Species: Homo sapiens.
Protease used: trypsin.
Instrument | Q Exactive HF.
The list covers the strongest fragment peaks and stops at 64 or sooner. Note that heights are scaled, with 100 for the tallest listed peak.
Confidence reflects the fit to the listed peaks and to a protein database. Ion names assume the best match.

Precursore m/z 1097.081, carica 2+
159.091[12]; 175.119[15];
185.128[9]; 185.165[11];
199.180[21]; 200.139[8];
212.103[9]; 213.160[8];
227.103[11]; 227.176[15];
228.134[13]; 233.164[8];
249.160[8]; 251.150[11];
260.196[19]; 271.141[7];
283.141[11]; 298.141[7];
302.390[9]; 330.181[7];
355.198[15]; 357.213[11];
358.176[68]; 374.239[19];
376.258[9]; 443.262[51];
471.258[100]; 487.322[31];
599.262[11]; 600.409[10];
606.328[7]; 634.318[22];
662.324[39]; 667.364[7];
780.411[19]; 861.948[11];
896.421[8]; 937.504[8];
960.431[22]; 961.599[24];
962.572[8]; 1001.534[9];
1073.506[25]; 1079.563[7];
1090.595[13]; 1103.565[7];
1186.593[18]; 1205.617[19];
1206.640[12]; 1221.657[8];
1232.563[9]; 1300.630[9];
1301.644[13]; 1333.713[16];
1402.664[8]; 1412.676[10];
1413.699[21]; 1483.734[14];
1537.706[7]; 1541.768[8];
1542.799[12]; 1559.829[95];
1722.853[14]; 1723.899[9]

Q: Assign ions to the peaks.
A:
260.196,y2 +IK
374.239,y3 +N
487.322,y4 +L
600.409,y5 +I
1090.595,y9
1205.617,y10 +D
1333.713,y11 +K
667.364,y11^2
1559.829,y13 +PE
780.411,y13^2
861.948,y14^2 +Y
358.176,b3 +[Gln->pyro-Glu]-QVF
471.258,b4 +L
634.318,b5 +Y
1232.563,b10
357.213,y3-17
1542.799,y13-17
1412.676,b12-18
330.181,a3
443.262,a4
606.328,a5
199.180,internal IL-28
200.139,internal LN-28
227.103,internal PE
227.176,internal IL
228.134,internal LN
355.198,internal PEK
599.262,internal PEKDE

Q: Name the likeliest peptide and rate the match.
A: [Gln->pyro-Glu]-QVFLYPEKDEPTYILNIK
Conf.: secure, 99%
Not ruled out: none found